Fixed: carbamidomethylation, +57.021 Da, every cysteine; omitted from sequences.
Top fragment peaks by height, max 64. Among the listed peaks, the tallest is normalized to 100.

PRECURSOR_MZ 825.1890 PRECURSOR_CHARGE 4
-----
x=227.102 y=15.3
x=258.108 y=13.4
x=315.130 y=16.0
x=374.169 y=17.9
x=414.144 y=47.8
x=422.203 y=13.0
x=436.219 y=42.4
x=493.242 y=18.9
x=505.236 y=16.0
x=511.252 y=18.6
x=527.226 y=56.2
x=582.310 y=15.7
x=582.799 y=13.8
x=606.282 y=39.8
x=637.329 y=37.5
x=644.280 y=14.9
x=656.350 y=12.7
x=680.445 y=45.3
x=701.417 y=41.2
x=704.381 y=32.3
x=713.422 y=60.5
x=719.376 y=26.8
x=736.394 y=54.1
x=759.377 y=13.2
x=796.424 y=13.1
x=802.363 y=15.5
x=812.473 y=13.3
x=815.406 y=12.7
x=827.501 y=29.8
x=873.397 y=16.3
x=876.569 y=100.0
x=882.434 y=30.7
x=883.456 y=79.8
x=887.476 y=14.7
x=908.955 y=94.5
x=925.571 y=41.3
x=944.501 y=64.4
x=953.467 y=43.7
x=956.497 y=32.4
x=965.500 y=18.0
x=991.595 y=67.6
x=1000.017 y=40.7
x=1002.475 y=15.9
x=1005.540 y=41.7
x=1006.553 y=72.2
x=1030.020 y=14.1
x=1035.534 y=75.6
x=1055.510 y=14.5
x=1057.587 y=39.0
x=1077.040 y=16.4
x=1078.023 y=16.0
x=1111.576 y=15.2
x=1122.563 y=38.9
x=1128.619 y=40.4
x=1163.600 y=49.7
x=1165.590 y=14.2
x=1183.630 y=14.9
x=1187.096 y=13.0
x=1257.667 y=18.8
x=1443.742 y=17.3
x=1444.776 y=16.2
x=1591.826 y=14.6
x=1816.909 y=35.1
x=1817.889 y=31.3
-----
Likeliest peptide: GKAEITLLVQGQELPEFWEALGGEPSEIKK with an M+1 precursor, more likely than not, 70% or GKAEITLLVQ(deam)GQELPEFWEALGGEPSEIKK, less likely, 20%
Either deamidation, or the instrument picked a heavier isotope.
Protein: Protein flightless-1 homolog (FLII, Q13045)
Residues: 686-715
Marked peaks for the leading candidate: 701.417 y6+; 887.476 y8+; 944.501 y9+; 1057.587 y10+; 1128.619 y11+; 1257.667 y12+; 1443.742 y13+; 1816.909 y16+; 908.955 y16++; 965.500 y17++; 1030.020 y18++; 1122.563 y20++; 713.422 b7+; 925.571 b9+; 956.497 y17-H2O++; 1111.576 b20-H2O++; 315.130 int GQE; 374.169 int PEF

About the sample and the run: This sample is of Homo sapiens origin. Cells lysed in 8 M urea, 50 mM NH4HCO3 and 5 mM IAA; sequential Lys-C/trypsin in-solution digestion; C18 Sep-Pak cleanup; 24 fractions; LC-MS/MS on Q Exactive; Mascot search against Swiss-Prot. Sample details: run type: fraction series; strain: MHCC97H; material: cells; health: hepatocellular carcinoma; method: Q Exactive, data-dependent LC-MS/MS; fraction: fraction 12. Fragmentation used: HCD.